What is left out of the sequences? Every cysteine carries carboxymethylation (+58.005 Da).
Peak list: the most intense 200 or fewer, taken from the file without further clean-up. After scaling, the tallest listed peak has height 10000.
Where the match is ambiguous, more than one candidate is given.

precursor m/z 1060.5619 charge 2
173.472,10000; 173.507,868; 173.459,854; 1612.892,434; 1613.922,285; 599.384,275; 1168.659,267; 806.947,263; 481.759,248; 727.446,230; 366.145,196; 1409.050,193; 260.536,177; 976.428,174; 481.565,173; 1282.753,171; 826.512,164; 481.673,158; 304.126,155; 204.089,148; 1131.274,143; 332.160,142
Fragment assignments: 599.384: y5, 727.446: y6 +Q, 826.512: y7 +V, 1168.659: y10 +QDV, 1612.892: y14, 806.947: y14 2+, 304.126: b3-H2O
Suggested sequence: FSSWPFSIQDVVQPLTLR
Match probability: 0.90
Modifications: none; Elemental formula: C100H150N24O27; Calculated mass: 2119.1102 Da; Matched intensity: 11%; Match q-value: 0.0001; Observed mass: 2119.109 Da; Residues whose order the peaks leave open: F1-W4, P5-I8, Q9-V11, P14-R18

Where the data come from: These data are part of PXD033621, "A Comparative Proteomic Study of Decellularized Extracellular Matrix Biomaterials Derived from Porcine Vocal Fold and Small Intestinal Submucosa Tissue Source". The sample derives from Sus scrofa. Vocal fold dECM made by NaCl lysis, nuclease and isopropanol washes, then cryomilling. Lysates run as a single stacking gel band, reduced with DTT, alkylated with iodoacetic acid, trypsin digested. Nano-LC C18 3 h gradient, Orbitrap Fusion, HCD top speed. Conditions of this sample: material: vocal fold; treatment: native (not decellularized). Protease used: trypsin. The instrument in this experiment was Orbitrap Fusion.